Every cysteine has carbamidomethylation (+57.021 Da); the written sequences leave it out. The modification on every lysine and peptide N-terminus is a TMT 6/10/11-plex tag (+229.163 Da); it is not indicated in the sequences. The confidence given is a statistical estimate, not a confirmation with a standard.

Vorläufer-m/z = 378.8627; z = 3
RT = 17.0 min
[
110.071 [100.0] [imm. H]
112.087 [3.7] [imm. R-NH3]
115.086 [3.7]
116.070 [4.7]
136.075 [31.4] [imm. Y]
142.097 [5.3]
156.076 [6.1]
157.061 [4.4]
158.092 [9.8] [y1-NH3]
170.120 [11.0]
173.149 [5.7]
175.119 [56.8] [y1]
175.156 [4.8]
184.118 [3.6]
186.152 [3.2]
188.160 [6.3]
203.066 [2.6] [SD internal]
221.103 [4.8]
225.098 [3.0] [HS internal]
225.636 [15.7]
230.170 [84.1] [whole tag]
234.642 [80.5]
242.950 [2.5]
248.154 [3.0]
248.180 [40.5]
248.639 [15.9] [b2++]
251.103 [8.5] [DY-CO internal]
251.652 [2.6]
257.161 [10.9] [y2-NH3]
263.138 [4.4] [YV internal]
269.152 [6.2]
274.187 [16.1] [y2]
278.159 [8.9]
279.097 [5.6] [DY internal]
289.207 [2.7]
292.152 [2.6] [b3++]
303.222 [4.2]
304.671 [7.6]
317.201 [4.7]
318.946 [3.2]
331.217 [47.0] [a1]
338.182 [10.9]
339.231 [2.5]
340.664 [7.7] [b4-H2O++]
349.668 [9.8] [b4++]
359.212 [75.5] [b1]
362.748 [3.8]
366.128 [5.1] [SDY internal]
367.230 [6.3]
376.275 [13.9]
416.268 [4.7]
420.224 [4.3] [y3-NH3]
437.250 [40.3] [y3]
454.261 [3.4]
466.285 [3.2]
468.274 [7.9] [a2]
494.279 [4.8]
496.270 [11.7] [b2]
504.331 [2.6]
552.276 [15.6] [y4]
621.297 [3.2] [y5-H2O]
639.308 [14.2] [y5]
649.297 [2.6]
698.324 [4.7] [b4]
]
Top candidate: EHSDYVR, very strong
Chemical formula: C46[13C]4H76N13[15N]O16
Explained intensity: 66%

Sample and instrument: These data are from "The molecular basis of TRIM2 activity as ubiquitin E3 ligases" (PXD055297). The study's record names Homo sapiens and Mus musculus. The sample: method: TMT isobaric labelling, high pH reversed-phase fractionation, nanoLC-MS/MS DDA; fraction: fraction 3. Proteins were cut into peptides with trypsin. Fragmentation type: HCD.